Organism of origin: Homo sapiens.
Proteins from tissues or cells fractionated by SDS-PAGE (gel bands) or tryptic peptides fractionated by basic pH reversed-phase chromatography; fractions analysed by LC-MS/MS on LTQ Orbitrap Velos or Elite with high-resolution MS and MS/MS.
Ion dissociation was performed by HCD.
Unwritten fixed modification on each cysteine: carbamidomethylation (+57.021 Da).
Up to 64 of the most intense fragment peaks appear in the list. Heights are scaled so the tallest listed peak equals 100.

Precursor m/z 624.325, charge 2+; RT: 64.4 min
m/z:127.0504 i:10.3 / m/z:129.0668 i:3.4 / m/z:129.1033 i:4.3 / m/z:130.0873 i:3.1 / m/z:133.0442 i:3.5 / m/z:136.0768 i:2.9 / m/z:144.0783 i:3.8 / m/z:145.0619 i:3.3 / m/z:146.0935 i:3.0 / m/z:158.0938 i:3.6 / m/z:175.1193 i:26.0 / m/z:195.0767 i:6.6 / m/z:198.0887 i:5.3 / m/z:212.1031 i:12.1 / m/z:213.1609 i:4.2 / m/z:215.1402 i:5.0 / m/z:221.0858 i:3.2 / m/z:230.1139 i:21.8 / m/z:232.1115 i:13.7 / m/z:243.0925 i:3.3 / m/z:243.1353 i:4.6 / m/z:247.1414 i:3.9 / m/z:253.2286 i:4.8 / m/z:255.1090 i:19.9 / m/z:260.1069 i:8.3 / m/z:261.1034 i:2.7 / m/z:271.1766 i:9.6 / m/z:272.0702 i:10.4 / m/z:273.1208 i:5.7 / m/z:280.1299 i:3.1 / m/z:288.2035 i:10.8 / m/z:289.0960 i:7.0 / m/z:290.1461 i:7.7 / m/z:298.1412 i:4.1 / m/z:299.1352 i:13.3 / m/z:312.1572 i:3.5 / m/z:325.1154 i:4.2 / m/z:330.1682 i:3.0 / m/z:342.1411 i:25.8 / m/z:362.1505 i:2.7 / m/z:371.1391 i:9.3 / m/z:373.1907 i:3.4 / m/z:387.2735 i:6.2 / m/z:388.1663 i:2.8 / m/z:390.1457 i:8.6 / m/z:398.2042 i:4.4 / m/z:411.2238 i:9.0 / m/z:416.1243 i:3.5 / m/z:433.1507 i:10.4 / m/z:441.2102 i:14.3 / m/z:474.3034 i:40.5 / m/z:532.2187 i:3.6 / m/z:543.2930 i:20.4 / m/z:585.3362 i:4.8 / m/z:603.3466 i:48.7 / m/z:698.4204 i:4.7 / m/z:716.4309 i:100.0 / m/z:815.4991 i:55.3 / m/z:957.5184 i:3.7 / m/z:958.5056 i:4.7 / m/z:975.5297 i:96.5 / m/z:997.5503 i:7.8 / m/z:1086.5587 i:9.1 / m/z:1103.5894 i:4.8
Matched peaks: 133.0442 [imm. C(cam)], 145.0619 [b1+], 158.0938 [y1-NH3+], 175.1193 [y1+], 213.1609 [internal-VL], 215.1402 [internal-LE-CO], 232.1115 [internal-CV-CO], 243.1353 [internal-LE], 255.1090 [b2-H2O+], 260.1069 [internal-CV], 261.1034 [internal-QC-CO], 271.1766 [y2-NH3+], 273.1208 [b2+], 288.2035 [y2+], 289.0960 [internal-QC], 312.1572 [internal-LES-H2O], 330.1682 [internal-LES], 373.1907 [internal-CVL], 387.2735 [y3+], 388.1663 [internal-QCV], 416.1243 [b3-NH3+], 433.1507 [b3+], 474.3034 [y4+], 532.2187 [b4+], 543.2930 [y9-H2O++], 585.3362 [y5-H2O+], 603.3466 [y5+], 698.4204 [y6-H2O+], 716.4309 [y6+], 815.4991 [y7+], 957.5184 [y8-H2O+], 958.5056 [y8-NH3+], 975.5297 [y8+], 1086.5587 [y9-NH3+], 1103.5894 [y9+]
Candidate peptides:
  (carb)-TQCVLESVLR	0.99
Modifications: carbamylation on the N-terminus
Calculated monoisotopic mass: 1246.6340 Da
Species: Homo sapiens